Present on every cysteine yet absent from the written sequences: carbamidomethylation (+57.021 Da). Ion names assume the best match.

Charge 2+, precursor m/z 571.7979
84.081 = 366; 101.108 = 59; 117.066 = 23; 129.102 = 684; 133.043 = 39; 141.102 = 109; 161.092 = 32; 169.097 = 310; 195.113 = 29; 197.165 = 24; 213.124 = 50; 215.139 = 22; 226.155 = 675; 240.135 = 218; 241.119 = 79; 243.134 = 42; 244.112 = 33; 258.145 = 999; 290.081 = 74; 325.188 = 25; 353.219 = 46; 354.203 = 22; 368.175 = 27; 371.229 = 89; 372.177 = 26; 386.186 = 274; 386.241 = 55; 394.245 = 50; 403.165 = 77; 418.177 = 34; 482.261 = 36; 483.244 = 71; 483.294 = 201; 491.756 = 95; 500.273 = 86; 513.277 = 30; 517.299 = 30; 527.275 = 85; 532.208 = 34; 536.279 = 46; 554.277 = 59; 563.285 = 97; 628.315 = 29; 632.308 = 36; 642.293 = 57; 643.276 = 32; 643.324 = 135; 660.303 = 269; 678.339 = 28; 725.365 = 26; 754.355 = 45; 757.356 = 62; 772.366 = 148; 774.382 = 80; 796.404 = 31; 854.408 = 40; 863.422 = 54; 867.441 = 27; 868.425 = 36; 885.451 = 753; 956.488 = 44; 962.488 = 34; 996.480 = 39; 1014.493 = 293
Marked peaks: none
Top candidate: unidentified

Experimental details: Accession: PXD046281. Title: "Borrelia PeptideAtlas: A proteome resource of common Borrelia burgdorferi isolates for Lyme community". Sampled organism(s): Borreliella burgdorferi. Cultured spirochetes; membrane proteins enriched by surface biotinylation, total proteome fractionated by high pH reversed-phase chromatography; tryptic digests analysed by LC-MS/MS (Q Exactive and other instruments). Experimental condition: run type: fraction series; strain: B31-5A4; extract: total proteome, high pH reversed-phase fractionation; fraction: fraction 8.